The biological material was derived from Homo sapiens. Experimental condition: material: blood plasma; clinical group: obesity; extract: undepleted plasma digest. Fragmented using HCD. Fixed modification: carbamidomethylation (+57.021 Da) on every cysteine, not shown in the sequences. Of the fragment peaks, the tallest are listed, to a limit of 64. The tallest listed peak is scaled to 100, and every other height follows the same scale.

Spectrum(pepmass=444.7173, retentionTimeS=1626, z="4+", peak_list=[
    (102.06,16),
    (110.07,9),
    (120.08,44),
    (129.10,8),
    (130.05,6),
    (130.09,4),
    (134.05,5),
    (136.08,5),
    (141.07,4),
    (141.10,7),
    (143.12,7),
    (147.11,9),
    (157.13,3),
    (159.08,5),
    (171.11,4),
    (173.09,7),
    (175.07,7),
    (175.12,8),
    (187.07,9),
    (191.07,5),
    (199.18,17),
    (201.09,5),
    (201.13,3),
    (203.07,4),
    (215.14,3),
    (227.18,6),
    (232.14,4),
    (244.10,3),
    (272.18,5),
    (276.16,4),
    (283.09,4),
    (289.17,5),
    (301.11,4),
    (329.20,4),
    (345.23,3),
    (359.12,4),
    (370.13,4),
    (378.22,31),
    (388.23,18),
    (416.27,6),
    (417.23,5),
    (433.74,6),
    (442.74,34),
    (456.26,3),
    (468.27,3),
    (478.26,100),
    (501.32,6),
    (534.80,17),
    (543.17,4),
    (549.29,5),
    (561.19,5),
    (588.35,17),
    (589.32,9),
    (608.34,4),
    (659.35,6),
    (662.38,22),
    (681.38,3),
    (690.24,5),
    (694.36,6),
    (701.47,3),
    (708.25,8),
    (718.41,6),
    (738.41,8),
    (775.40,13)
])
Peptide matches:
  DSGEGDFLAEGGGVRGPR (prob. 99%)
PTMs: none
Molecular formula: C73H114N24O28
Protein: Fibrinogen alpha chain (FGA, P02671)
Order taken from the database: D1-S2, G3-E4, G5-D6, G11-R15, G16-P17
Identified fragments:
102.06 → immonium E
120.08 → immonium F
159.08 → GE-CO internal
173.09 → AE-CO internal
175.07 → a2
175.12 → y1
187.07 → GE internal
201.09 → AE internal
203.07 → b2
244.10 → GEG internal
329.20 → y3
359.12 → GEGD internal
378.22 → y8 2+
433.74 → y9-H2O 2+
442.74 → y9 2+
468.27 → y4-NH3
478.26 → y10 2+
534.80 → y11 2+
543.17 → b6-H2O
561.19 → b6
608.34 → y12 2+
681.38 → y7-NH3
690.24 → b7-H2O
694.36 → y14 2+
708.25 → b7
738.41 → y8-NH3